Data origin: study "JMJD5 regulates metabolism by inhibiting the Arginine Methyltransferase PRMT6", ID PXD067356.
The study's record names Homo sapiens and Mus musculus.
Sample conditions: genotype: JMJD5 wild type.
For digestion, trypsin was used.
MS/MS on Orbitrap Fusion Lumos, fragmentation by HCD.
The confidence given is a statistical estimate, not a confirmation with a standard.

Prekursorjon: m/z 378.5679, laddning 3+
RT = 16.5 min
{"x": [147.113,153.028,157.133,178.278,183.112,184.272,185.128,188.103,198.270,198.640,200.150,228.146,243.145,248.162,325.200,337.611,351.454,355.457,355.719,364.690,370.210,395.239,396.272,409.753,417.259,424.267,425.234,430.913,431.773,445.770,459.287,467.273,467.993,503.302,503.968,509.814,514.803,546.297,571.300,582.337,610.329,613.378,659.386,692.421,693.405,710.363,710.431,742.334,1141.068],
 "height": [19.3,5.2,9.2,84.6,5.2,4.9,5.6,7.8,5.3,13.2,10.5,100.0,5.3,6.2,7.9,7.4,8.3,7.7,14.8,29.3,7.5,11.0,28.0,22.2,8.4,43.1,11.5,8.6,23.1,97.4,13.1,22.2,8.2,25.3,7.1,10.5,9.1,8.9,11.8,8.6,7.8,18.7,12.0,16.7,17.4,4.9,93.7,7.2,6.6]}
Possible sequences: {"RAPVPVRGGPK": 0.99}
Chemical formula: C50H88N18O12; Calculated mass: 1132.6829 Da; Error: -0.9 ppm; Intensity explained: 52%; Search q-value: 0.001; From protein: Interleukin enhancer-binding factor 3 (ILF3, Q12906); Residues: 603-613; Measured neutral mass: 1132.682 Da; Residues the ladder does not order: R1-A2, V6-G8
Annotated peaks: {"b2": 228.146, "b9^2": 445.770, "y7": 710.431, "b4": 424.267, "a4": 396.272, "internal PVRGG": 467.273, "y1": 147.113, "y6": 613.378, "y7-17": 693.405, "y7^2": 355.719, "a2": 200.150, "b8^2": 417.259, "b3": 325.200}